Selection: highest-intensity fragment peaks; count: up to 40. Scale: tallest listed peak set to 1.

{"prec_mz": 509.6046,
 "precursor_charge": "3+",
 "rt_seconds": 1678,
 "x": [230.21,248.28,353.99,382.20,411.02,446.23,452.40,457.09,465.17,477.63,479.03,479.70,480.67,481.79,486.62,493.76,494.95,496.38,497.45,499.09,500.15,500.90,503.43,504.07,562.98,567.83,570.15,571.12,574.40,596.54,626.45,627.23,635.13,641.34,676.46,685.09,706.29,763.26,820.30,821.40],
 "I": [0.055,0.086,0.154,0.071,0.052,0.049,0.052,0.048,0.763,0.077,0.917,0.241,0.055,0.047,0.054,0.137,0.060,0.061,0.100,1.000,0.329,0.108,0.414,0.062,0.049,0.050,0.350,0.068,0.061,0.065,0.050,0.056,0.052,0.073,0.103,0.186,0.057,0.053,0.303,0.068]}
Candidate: (tmt)-GSFGGAGGHAPGVAR 99%
Formula: C63[13C]4H104N21[15N]O19 | Precursor mass error: -2.2 ppm | Matched intensity: 53% | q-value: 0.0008
Matched peaks:
y5	499.09
y6	570.15
y7++	353.99
b5	635.13
b6	706.29
b7	763.26
b7++	382.20
b8	820.30
b9++	479.03
b13++	641.34
b14++	676.46
y5 iso1	500.15
y6 iso1	571.12

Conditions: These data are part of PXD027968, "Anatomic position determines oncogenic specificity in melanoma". In terms of species, the sample is from Homo sapiens. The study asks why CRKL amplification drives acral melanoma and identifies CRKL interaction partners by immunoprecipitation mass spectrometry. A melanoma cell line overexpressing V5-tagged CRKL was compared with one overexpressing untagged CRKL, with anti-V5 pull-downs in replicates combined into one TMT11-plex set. Sample details: strain: WM3918; material: melanoma cells; genotype: CRKL overexpression; extract: anti-V5 immunoprecipitation; multiplexed groups: V5-tagged CRKL bait (6 replicates) and untagged CRKL control (5 replicates). Protease: trypsin. The mass spectrometer used was Orbitrap Fusion Lumos, with CID as the fragmentation method. Fragments were measured at unit resolution, so match them within 0.5 m/z.